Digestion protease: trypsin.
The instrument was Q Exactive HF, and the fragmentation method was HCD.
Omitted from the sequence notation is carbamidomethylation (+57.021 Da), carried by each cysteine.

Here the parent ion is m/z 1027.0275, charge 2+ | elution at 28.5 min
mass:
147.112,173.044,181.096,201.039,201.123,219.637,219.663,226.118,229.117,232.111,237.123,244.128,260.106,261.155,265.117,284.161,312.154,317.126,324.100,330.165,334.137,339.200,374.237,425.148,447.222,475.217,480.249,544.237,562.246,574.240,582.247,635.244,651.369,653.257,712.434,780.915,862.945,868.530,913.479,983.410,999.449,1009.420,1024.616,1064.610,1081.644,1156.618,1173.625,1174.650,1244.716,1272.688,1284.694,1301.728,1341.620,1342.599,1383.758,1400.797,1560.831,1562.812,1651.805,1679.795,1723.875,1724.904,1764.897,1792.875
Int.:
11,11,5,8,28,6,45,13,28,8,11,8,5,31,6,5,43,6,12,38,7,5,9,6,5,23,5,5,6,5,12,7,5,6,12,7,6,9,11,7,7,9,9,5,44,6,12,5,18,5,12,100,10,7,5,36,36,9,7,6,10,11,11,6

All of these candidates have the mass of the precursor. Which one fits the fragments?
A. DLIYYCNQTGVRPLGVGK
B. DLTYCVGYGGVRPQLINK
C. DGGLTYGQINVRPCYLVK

Choice B, DLTYCVGYGGVRPQLINK. b and y ions matched to peaks: 2 for A, 19 for B and 1 for C.

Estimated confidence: 99%
Peak identities: 1301.728 y12, 1081.644 y10, 312.154 b3-18, 330.165 b3, 1400.797 y13, 1560.831 y14, 261.155 y2, 201.123 a2, 229.117 b2, 475.217 b4-18, 1244.716 y11, 226.118 int. PQ, 712.434 y6, 324.100 int. YC, 1284.694 y12-17, 147.112 y1, 237.123 int. TY-28, 1723.875 y15, 1341.620 b12, 1024.616 y9, 868.530 y7, 374.237 y3, 232.111 int. CV-28, 244.128 y2-17, 635.244 b5-18, 780.915 y14^2, 317.126 int. CVG, 265.117 int. TY, 425.148 int. TYC, 653.257 b5, 1679.795 b15, 651.369 y12^2, 1383.758 y13-17, 1064.610 y10-17, 260.106 int. CV, 339.200 int. PQL